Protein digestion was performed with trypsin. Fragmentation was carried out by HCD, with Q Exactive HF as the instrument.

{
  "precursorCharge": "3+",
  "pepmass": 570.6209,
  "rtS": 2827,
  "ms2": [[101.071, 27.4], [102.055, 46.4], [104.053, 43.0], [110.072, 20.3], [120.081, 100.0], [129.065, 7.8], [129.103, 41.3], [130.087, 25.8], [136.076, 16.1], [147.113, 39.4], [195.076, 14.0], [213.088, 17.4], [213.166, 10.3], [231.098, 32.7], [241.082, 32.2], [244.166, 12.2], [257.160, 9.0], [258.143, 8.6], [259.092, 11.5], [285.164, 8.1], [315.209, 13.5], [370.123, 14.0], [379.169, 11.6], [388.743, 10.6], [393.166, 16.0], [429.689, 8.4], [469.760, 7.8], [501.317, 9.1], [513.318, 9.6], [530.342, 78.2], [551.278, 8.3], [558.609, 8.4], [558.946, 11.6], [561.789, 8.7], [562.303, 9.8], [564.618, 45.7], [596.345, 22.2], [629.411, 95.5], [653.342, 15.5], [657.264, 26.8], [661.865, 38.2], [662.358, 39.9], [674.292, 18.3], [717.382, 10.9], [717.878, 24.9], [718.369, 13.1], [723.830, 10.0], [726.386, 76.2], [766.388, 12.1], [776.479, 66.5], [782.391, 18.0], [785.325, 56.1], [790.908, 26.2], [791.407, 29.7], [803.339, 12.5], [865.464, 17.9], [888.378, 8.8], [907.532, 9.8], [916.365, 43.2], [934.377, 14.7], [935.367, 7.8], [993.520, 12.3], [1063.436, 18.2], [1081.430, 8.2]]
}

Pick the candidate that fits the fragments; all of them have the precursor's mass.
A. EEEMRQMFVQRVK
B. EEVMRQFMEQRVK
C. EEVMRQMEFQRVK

Answer: A (EEEMRQMFVQRVK). Counting the matched b and y ions gives 13 for A, 5 for B and 5 for C.

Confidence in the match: 99%
Identified fragments: 101.071 -> Imm-Q, 102.055 -> a1, 104.053 -> Imm-M, 120.081 -> Imm-F, 129.103 -> y1-H2O, 130.087 -> y1-NH3, 147.113 -> y1, 231.098 -> a2, 241.082 -> b2-H2O, 257.160 -> y4-NH3^2+, 259.092 -> b2, 315.209 -> y5^2+, 370.123 -> b3-H2O, 388.743 -> y6^2+, 393.166 -> b6-H2O^2+, 513.318 -> y4-NH3, 530.342 -> y4, 564.618 -> parent-H2O^3+, 596.345 -> y9^2+, 629.411 -> y5, 657.264 -> b5-H2O, 661.865 -> y10^2+, 717.382 -> y11-H2O^2+, 717.878 -> y11-NH3^2+, 723.830 -> b11-H2O^2+, 726.386 -> y11^2+, 776.479 -> y6, 782.391 -> y12-NH3^2+, 785.325 -> b6-H2O, 790.908 -> y12^2+, 791.407 -> y12^2+ iso1, 803.339 -> b6, 916.365 -> b7-H2O, 934.377 -> b7, 1063.436 -> b8-H2O